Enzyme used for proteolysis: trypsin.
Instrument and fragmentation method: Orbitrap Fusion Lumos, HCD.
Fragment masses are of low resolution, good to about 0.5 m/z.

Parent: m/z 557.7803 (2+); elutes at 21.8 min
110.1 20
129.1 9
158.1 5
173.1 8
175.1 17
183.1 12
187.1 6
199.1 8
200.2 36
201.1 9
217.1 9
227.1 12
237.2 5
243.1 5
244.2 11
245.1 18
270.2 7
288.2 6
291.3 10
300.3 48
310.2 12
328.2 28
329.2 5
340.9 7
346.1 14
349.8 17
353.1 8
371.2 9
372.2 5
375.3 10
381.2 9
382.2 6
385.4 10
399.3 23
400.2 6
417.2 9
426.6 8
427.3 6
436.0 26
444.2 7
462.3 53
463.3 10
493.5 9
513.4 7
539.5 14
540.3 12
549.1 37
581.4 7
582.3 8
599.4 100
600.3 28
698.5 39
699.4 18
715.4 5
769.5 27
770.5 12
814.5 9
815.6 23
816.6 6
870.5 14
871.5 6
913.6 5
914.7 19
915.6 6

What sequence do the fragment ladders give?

The precursor ion at m/z 557.7803 carries charge 2+, so its neutral mass is 1113.546 Da.

y ions, from the C-terminus, starting at water plus a proton (19.018):
y1 175.1: +156.1 = R
y2 288.2: +113.1 = L/I
y3 375.3: +87.1 = S
y4 462.3: +87.0 = S
y5 599.4: +137.1 = H
y6 698.5: +99.1 = V
y7 769.5: +71.0 = A
y8 870.5: +101.0 = T
Last y ion to MH+: 244.1 = a gap that could be D + E, or F + P, or L/I + M, or M(+15.99) + P

b ladder as read from the N-terminus, with a proton (1.007) as the base:
b2 245.1: +244.1 = a gap that could be D + E, or F + P, or L/I + M, or M(+15.99) + P
b3 346.1: +101.0 = T
b4 417.2: +71.1 = A

Result: <244.1>TAVHSSLR, incomplete where a mass is shown. I and L are not distinguished.

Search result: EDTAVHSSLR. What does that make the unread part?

- ED: calculated 244.070, observed 244.1
Total: 1113.541 Da calculated, 1113.546 Da from the precursor.

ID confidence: 0.99
Fragment ions: 175.1 -> y1, 288.2 -> y2, 375.3 -> y3, 462.3 -> y4, 599.4 -> y5, 300.3 -> y5^2, 698.5 -> y6, 349.8 -> y6^2, 769.5 -> y7, 385.4 -> y7^2, 870.5 -> y8, 436.0 -> y8^2, 493.5 -> y9^2, 245.1 -> b2, 346.1 -> b3, 417.2 -> b4, 158.1 -> y1-NH3, 270.2 -> y2-H2O, 581.4 -> y5-H2O, 582.3 -> y5-NH3, 227.1 -> b2-H2O, 328.2 -> b3-H2O, 399.3 -> b4-H2O, 217.1 -> a2, 549.1 -> parent-H2O^2, 110.1 -> immonium H, 400.2 -> b4-H2O M+1, 463.3 -> y4 M+1, 600.3 -> y5 M+1, 699.4 -> y6 M+1, 770.5 -> y7 M+1, 871.5 -> y8 M+1